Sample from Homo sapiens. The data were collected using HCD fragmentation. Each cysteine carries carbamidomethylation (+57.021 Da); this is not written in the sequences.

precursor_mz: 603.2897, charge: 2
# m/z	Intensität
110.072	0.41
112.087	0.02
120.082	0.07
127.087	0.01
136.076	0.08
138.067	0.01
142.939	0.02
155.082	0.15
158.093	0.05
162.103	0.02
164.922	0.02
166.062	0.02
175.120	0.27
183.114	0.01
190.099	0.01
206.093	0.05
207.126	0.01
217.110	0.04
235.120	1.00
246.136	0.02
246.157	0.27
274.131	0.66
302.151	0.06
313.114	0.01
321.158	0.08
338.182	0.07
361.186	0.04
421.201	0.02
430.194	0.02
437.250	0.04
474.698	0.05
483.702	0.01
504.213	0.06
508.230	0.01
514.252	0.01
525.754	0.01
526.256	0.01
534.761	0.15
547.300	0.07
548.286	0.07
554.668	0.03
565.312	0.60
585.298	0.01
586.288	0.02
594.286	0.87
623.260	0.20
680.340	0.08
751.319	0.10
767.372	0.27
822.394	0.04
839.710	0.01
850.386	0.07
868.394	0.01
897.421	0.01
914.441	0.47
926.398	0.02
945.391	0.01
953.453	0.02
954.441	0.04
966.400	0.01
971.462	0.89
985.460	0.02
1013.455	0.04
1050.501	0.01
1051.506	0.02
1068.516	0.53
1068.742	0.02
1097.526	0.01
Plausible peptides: {"HPGFSDQVYR": "99%"}
Elemental formula: C54H76N16O16
Theoretical neutral mass: 1204.5625 Da
Error: +1.9 ppm
From protein: Tyrosine 3-monooxygenase (TH, P07101)
Location: 222-231
Species: Homo sapiens
Neutral mass: 1204.565 Da
Residues the ladder does not order: none
Peaks accounted for: 110.07 is immonium H, 112.09 is immonium R-NH3, 120.08 is immonium F, 127.09 is internal PG-CO, 136.08 is immonium Y, 155.08 is internal PG, 158.09 is y1-NH3, 175.12 is y1, 207.13 is a2, 217.11 is b2-H2O, 235.12 is b2, 274.13 is b3-H2O, 302.15 is internal PGF, 321.16 is y2-NH3, 338.18 is y2, 421.20 is b4-H2O, 430.19 is internal SDQV, 437.25 is y3, 504.21 is internal PGFSD, 508.23 is b5-H2O, 525.75 is y9-H2O²⁺, 526.26 is y9-H2O²⁺+i, 534.76 is y9²⁺, 547.30 is y4-H2O, 548.29 is y4-NH3, 565.31 is y4, 594.29 is precursor-H2O²⁺, 623.26 is b6-H2O, 680.34 is y5, 751.32 is b7-H2O, 767.37 is y6, 850.39 is b8-H2O, 868.39 is b8, 897.42 is y7-NH3, 914.44 is y7, 953.45 is y8-H2O, 954.44 is y8-NH3, 971.46 is y8, 1013.46 is b9-H2O, 1050.50 is y9-H2O, 1068.52 is y9